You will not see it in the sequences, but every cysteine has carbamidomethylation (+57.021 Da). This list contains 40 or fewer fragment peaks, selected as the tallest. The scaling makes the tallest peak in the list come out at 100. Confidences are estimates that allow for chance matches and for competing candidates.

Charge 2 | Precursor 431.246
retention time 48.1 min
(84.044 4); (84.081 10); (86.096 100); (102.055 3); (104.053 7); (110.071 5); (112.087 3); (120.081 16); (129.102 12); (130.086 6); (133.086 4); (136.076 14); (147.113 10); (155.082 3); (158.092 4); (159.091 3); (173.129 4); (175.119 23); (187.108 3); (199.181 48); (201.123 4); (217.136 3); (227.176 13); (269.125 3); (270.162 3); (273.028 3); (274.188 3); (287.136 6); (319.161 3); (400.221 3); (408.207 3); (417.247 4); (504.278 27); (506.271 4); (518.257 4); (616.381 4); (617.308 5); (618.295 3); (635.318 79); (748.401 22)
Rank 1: LLMSIER - 99%
Calculated mass: 860.4790 Da | Explained intensity: 75% | Backbone bonds with an ion: 5 of 6 | Taxon: Toxoplasma gondii | Measured neutral mass: 860.477 Da | Stretches of unproven order: I5-E6
Fragment assignments:
* 84.044 = imm(E-H2O)
* 86.096 = imm(L/I)
* 102.055 = imm(E)
* 104.053 = imm(M)
* 112.087 = imm(R-NH3)
* 158.092 = y1-NH3
* 173.129 = SI-CO internal
* 175.119 = y1
* 199.181 = a2
* 201.123 = SI internal
* 227.176 = b2
* 287.136 = y2-NH3
* 400.221 = y3-NH3
* 417.247 = y3
* 504.278 = y4
* 617.308 = y5-H2O
* 618.295 = y5-NH3
* 635.318 = y5
* 748.401 = y6

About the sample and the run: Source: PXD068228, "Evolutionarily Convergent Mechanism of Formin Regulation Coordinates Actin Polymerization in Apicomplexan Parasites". The material is from Toxoplasma gondii ME49. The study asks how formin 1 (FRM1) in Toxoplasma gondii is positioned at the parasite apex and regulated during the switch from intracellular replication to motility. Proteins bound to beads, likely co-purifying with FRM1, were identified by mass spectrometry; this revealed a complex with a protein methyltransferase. Experimental condition: strain: ME49; extract: in-gel tryptic digest. Enzyme: trypsin. Tandem mass spectra were obtained on Orbitrap Eclipse.